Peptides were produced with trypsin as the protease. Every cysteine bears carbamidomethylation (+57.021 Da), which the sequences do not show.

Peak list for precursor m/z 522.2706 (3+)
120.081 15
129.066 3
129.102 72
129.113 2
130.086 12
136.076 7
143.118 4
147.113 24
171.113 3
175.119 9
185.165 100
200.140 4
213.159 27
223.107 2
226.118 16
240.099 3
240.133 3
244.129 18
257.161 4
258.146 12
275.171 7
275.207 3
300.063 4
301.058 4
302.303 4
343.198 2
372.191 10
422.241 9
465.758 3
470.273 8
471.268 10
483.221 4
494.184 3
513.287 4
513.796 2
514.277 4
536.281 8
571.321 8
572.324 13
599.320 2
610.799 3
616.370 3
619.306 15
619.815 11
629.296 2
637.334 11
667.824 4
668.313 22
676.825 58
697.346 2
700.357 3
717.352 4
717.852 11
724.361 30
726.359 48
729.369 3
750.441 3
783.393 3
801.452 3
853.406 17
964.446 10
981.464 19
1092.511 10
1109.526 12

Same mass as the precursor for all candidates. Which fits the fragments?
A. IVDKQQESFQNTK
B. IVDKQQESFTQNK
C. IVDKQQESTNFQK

C: IVDKQQESTNFQK. Ion matches (b and y): 10 for A, 10 for B and 13 for C.

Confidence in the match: 0.99
Identified fragments:
120.08,Imm-F
129.10,y1-H2O
130.09,y1-NH3
147.11,y1
185.17,a2
213.16,b2
244.13,DK internal
257.16,y2-H2O
258.15,y2-NH3
275.17,y2
343.20,VDK internal
372.19,DKQ internal
422.24,y3
536.28,y4
610.80,y10-NH3²⁺
619.31,y10²⁺
637.33,y5
667.82,y11-H2O²⁺
668.31,y11-NH3²⁺
676.83,y11²⁺
717.35,y12-H2O²⁺
717.85,y12-NH3²⁺
724.36,y6
726.36,y12²⁺
853.41,y7
964.45,y8-NH3
981.46,y8
1109.53,y9